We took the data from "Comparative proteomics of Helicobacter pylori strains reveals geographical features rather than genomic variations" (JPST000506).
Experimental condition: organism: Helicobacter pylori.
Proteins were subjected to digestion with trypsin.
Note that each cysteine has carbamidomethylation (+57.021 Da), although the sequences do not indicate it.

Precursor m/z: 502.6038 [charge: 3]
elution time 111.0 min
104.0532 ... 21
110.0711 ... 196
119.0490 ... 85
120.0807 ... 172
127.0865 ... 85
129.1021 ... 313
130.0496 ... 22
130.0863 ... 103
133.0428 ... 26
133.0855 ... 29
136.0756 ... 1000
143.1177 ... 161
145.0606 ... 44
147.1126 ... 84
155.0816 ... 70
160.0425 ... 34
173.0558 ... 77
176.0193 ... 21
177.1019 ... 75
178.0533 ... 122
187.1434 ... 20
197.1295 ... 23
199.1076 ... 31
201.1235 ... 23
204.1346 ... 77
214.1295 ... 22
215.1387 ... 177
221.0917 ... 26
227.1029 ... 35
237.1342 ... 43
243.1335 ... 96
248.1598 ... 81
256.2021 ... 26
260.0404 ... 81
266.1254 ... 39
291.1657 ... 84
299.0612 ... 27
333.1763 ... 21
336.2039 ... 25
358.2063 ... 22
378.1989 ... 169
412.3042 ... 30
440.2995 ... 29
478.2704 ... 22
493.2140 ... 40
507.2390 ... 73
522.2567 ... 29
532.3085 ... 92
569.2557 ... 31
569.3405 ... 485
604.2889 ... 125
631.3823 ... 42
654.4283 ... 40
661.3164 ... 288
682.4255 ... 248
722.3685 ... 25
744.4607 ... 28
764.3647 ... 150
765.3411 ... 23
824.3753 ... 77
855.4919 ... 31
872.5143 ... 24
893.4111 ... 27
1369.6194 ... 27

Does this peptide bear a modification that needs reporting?
None.

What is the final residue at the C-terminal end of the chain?
Lysine, written K.

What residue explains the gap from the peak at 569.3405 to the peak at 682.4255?
The gap equals 113.0850 and corresponds to leucine or isoleucine (L/I), which has a residue mass of 113.0841.

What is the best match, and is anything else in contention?
- GRIIEIYGPESSGK - 0.99

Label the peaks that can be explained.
{"127.0865": "internal GP-CO", "129.1021": "y1-H2O", "130.0863": "y1-NH3", "136.0756": "imm(Y)", "145.0606": "internal SG", "147.1126": "y1", "155.0816": "internal GP", "199.1076": "internal PE-CO", "204.1346": "y2", "214.1295": "b2", "215.1387": "internal IE-CO", "221.0917": "internal YG", "227.1029": "internal PE", "243.1335": "internal IE", "291.1657": "y3", "378.1989": "y4", "412.3042": "a4", "440.2995": "b4", "507.2390": "y5", "569.3405": "b5", "604.2889": "y6", "654.4283": "a6", "661.3164": "y7", "682.4255": "b6", "824.3753": "y8"}